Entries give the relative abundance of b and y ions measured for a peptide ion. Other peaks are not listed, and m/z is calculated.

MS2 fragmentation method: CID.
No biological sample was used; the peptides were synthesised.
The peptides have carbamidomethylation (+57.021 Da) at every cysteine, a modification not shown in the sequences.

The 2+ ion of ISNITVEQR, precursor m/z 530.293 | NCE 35
-----
- 175.119 (21) (y1)
- 201.123 (56) (b2)
- 303.178 (163) (y2)
- 315.166 (170) (b3)
- 373.214 (3) (y6^2)
- 428.250 (326) (b4)
- 430.235 (101) (y7^2)
- 432.220 (266) (y3)
- 473.751 (42) (y8^2)
- 628.366 (81) (b6)
- 632.336 (999) (y5)
- 745.420 (135) (y6)
- 757.409 (35) (b7)
- 859.463 (223) (y7)
- 885.468 (21) (b8)
- 946.495 (78) (y8)
-----

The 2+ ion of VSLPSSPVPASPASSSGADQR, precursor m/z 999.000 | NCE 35
-----
- 300.192 (1) (b3)
- 303.178 (32) (y2)
- 397.245 (4) (b4)
- 418.204 (24) (y3)
- 484.277 (3) (b5)
- 489.242 (3) (y4)
- 531.744 (5) (y11^2)
- 546.263 (17) (y5)
- 567.263 (24) (y12^2)
- 571.309 (25) (b6)
- 615.789 (27) (y13^2)
- 633.295 (28) (y6)
- 665.323 (1) (y14^2)
- 668.361 (7) (b7)
- 713.850 (35) (y15^2)
- 720.327 (31) (y7)
- 757.366 (27) (y16^2)
- 767.430 (167) (b8)
- 800.882 (4) (y17^2)
- 807.359 (35) (y8)
- 849.408 (875) (y18^2)
- 864.483 (7) (b9)
- 878.396 (5) (y9)
- 905.950 (230) (y19^2)
- 935.520 (64) (b10)
- 949.466 (8) (y20^2)
- 975.449 (211) (y10)
- 1022.552 (63) (b11)
- 1062.481 (135) (y11)
- 1133.518 (12) (y12)
- 1190.642 (32) (b13)
- 1230.571 (999) (y13)
- 1277.674 (20) (b14)
- 1329.639 (18) (y14)
- 1364.706 (15) (b15)
- 1426.692 (300) (y15)
- 1451.738 (16) (b16)
- 1508.759 (13) (b17)
- 1513.724 (52) (y16)
- 1579.796 (11) (b18)
- 1600.756 (15) (y17)
- 1694.823 (51) (b19)
- 1697.809 (34) (y18)
- 1810.893 (1) (y19)
- 1822.882 (14) (b20)
-----

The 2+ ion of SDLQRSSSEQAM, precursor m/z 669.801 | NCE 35
-----
- 203.066 (3) (b2)
- 221.095 (51) (y2)
- 316.150 (22) (b3)
- 344.175 (3) (b6^2)
- 349.154 (70) (y3)
- 431.207 (4) (b8^2)
- 444.209 (25) (b4)
- 448.201 (3) (y8^2)
- 478.197 (35) (y4)
- 495.728 (28) (b9^2)
- 512.230 (21) (y9^2)
- 559.757 (243) (b10^2)
- 565.229 (64) (y5)
- 568.772 (157) (y10^2)
- 595.276 (999) (b11^2)
- 600.310 (152) (b5)
- 626.285 (24) (y11^2)
- 652.261 (205) (y6)
- 687.342 (68) (b6)
- 739.293 (68) (y7)
- 774.374 (145) (b7)
- 861.406 (108) (b8)
- 895.394 (74) (y8)
- 990.449 (245) (b9)
- 1023.452 (33) (y9)
- 1118.507 (204) (b10)
- 1136.536 (1) (y10)
- 1189.544 (53) (b11)
- 1251.563 (1) (y11)
-----

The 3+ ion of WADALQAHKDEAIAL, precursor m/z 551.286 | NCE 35
-----
- 203.139 (137) (y2)
- 258.124 (84) (b2)
- 316.223 (9) (y3)
- 373.151 (22) (b3)
- 380.216 (1) (y7^2)
- 387.260 (6) (y4)
- 444.188 (18) (b4)
- 447.217 (9) (b8^2)
- 448.745 (19) (y8^2)
- 484.264 (39) (y9^2)
- 511.264 (7) (b9^2)
- 516.303 (10) (y5)
- 557.272 (15) (b5)
- 604.835 (64) (y11^2)
- 631.330 (6) (y6)
- 633.299 (39) (b11^2)
- 640.354 (125) (y12^2)
- 668.818 (124) (b12^2)
- 685.330 (13) (b6)
- 697.867 (999) (y13^2)
- 725.360 (606) (b13^2)
- 733.386 (471) (y14^2)
- 756.367 (8) (b7)
- 759.425 (35) (y7)
- 760.878 (771) (b14^2)
- 893.426 (23) (b8)
- 896.484 (9) (y8)
- 967.521 (9) (y9)
- 1021.521 (1) (b9)
- 1095.579 (1) (y10)
- 1136.548 (1) (b10)
- 1265.591 (1) (b11)
- 1336.628 (1) (b12)
-----

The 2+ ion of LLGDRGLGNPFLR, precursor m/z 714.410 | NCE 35
-----
- 227.175 (18) (b2)
- 284.197 (13) (b3)
- 288.203 (28) (y2)
- 352.198 (5) (y6^2)
- 363.219 (4) (b7^2)
- 399.224 (24) (b4)
- 435.271 (23) (y3)
- 437.251 (11) (y8^2)
- 448.751 (23) (b9^2)
- 497.277 (66) (b10^2)
- 515.301 (999) (y9^2)
- 532.324 (294) (y4)
- 555.325 (165) (b5)
- 570.812 (41) (b11^2)
- 572.815 (29) (y10^2)
- 601.325 (86) (y11^2)
- 612.346 (42) (b6)
- 627.354 (32) (b12^2)
- 646.367 (73) (y5)
- 657.867 (76) (y12^2)
- 703.389 (252) (y6)
- 725.430 (40) (b7)
- 782.452 (62) (b8)
- 816.473 (96) (y7)
- 873.494 (515) (y8)
- 896.495 (467) (b9)
- 993.548 (20) (b10)
- 1029.595 (8) (y9)
- 1140.616 (137) (b11)
- 1144.622 (4) (y10)
- 1201.644 (4) (y11)
- 1253.700 (234) (b12)
- 1314.728 (1) (y12)
-----

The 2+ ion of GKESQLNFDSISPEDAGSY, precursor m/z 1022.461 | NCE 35
-----
- 315.166 (3) (b3)
- 326.135 (4) (y3)
- 397.172 (13) (y4)
- 402.198 (6) (b4)
- 510.243 (1) (b9^2)
- 512.199 (26) (y5)
- 530.257 (25) (b5)
- 610.301 (3) (b11^2)
- 641.241 (11) (y6)
- 643.341 (82) (b6)
- 702.344 (15) (b13^2)
- 738.294 (631) (y7)
- 757.384 (88) (b7)
- 824.378 (36) (b15^2)
- 825.326 (834) (y8)
- 859.897 (57) (b16^2)
- 888.408 (73) (b17^2)
- 904.452 (146) (b8)
- 931.924 (156) (b18^2)
- 938.410 (42) (y9)
- 993.950 (3) (y18^2)
- 1019.479 (1) (b9)
- 1025.442 (3) (y10)
- 1106.511 (67) (b10)
- 1140.469 (85) (y11)
- 1219.595 (999) (b11)
- 1287.538 (98) (y12)
- 1306.627 (699) (b12)
- 1401.580 (108) (y13)
- 1403.680 (14) (b13)
- 1514.665 (49) (y14)
- 1532.723 (80) (b14)
- 1642.723 (10) (y15)
- 1647.750 (68) (b15)
- 1718.787 (20) (b16)
- 1729.755 (12) (y16)
- 1775.808 (4) (b17)
- 1858.798 (8) (y17)
-----

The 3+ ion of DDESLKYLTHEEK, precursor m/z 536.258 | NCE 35
-----
- 203.103 (69) (y3^2)
- 231.061 (140) (b2)
- 271.632 (66) (y4^2)
- 276.155 (110) (y2)
- 322.156 (68) (y5^2)
- 344.661 (15) (b6^2)
- 360.104 (56) (b3)
- 378.698 (56) (y6^2)
- 405.198 (53) (y3)
- 426.193 (9) (b7^2)
- 447.136 (59) (b4)
- 482.735 (18) (b8^2)
- 533.259 (1) (b9^2)
- 542.257 (173) (y4)
- 560.220 (44) (b5)
- 580.819 (181) (y9^2)
- 601.788 (70) (b10^2)
- 624.335 (484) (y10^2)
- 643.305 (371) (y5)
- 666.309 (287) (b11^2)
- 688.315 (29) (b6)
- 688.856 (999) (y11^2)
- 730.831 (279) (b12^2)
- 746.370 (101) (y12^2)
- 756.389 (77) (y6)
- 851.378 (113) (b7)
- 919.452 (106) (y7)
- 964.462 (41) (b8)
- 1047.547 (23) (y8)
- 1065.510 (22) (b9)
- 1160.631 (1) (y9)
- 1202.569 (3) (b10)
- 1247.663 (1) (y10)
-----

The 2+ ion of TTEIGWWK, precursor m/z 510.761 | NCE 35
-----
- 147.113 (2) (y1)
- 203.103 (153) (b2)
- 332.145 (79) (b3)
- 333.192 (95) (y2)
- 345.192 (5) (y5^2)
- 409.713 (7) (y6^2)
- 445.229 (78) (b4)
- 460.237 (36) (y7^2)
- 502.251 (999) (b5)
- 519.271 (33) (y3)
- 576.293 (282) (y4)
- 688.330 (35) (b6)
- 689.377 (221) (y5)
- 818.420 (572) (y6)
- 874.409 (24) (b7)
- 919.467 (13) (y7)
-----

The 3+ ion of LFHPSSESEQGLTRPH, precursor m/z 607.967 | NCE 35
-----
- 205.119 (1) (y3^2)
- 248.139 (1) (b4^2)
- 253.130 (76) (y2)
- 255.643 (12) (y4^2)
- 261.160 (21) (b2)
- 291.655 (1) (b5^2)
- 312.185 (22) (y5^2)
- 335.171 (1) (b6^2)
- 340.696 (40) (y6^2)
- 398.219 (433) (b3)
- 404.725 (71) (y7^2)
- 409.231 (80) (y3)
- 443.209 (34) (b8^2)
- 469.246 (17) (y8^2)
- 495.271 (12) (b4)
- 507.730 (61) (b9^2)
- 510.278 (416) (y4)
- 512.762 (50) (y9^2)
- 571.759 (142) (b10^2)
- 577.283 (20) (y10^2)
- 582.303 (32) (b5)
- 600.270 (46) (b11^2)
- 620.799 (20) (y11^2)
- 623.362 (118) (y5)
- 656.812 (50) (b12^2)
- 664.315 (45) (y12^2)
- 669.336 (24) (b6)
- 680.384 (534) (y6)
- 707.336 (43) (b13^2)
- 712.842 (999) (y13^2)
- 781.371 (432) (y14^2)
- 785.386 (339) (b14^2)
- 798.378 (106) (b7)
- 808.442 (90) (y7)
- 833.913 (53) (b15^2)
- 854.906 (12) (y15^2)
- 885.410 (73) (b8)
- 937.485 (11) (y8)
- 1014.453 (109) (b9)
- 1024.517 (12) (y9)
- 1142.511 (24) (b10)
- 1153.560 (4) (y10)
- 1199.533 (45) (b11)
- 1240.592 (1) (y11)
- 1312.617 (9) (b12)
- 1327.624 (12) (y12)
- 1413.664 (1) (b13)
- 1424.676 (1) (y13)
-----

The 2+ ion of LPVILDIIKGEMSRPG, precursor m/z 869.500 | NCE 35
-----
- 310.213 (49) (b3)
- 329.193 (30) (y3)
- 416.225 (71) (y4)
- 423.297 (127) (b4)
- 503.339 (20) (b9^2)
- 536.381 (174) (b5)
- 544.300 (54) (y10^2)
- 547.266 (153) (y5)
- 596.371 (22) (b11^2)
- 651.408 (335) (b6)
- 658.356 (46) (y12^2)
- 661.891 (53) (b12^2)
- 676.308 (104) (y6)
- 733.330 (999) (y7)
- 764.432 (398) (y14^2)
- 764.492 (398) (b7)
- 783.458 (871) (b14^2)
- 812.958 (351) (y15^2)
- 831.984 (458) (b15^2)
- 861.425 (305) (y8)
- 877.576 (109) (b8)
- 974.509 (482) (y9)
- 1005.671 (46) (b9)
- 1062.692 (15) (b10)
- 1087.593 (243) (y10)
- 1191.735 (105) (b11)
- 1202.620 (285) (y11)
- 1315.704 (217) (y12)
- 1322.775 (14) (b12)
- 1409.807 (21) (b13)
- 1428.788 (64) (y13)
- 1527.856 (20) (y14)
- 1565.908 (38) (b14)
- 1624.909 (14) (y15)
-----

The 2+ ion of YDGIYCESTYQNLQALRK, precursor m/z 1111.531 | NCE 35
-----
- 336.119 (10) (b3)
- 416.298 (19) (y3)
- 449.203 (13) (b4)
- 487.335 (77) (y4)
- 567.325 (8) (y9^2)
- 612.266 (9) (b5)
- 615.394 (78) (y5)
- 661.365 (8) (y11^2)
- 728.478 (52) (y6)
- 772.297 (5) (b6)
- 805.901 (73) (y13^2)
- 842.521 (137) (y7)
- 887.433 (220) (y14^2)
- 901.340 (36) (b7)
- 943.975 (26) (y15^2)
- 970.579 (155) (y8)
- 972.486 (999) (y16^2)
- 988.372 (14) (b8)
- 1029.999 (42) (y17^2)
- 1133.643 (122) (y9)
- 1234.690 (98) (y10)
- 1252.483 (18) (b10)
- 1321.722 (215) (y11)
- 1380.541 (22) (b11)
- 1450.765 (111) (y12)
- 1494.584 (17) (b12)
- 1607.668 (32) (b13)
- 1610.796 (134) (y13)
- 1735.727 (17) (b14)
- 1773.859 (79) (y14)
- 1806.764 (7) (b15)
- 1886.943 (1) (y15)
- 1919.848 (10) (b16)
-----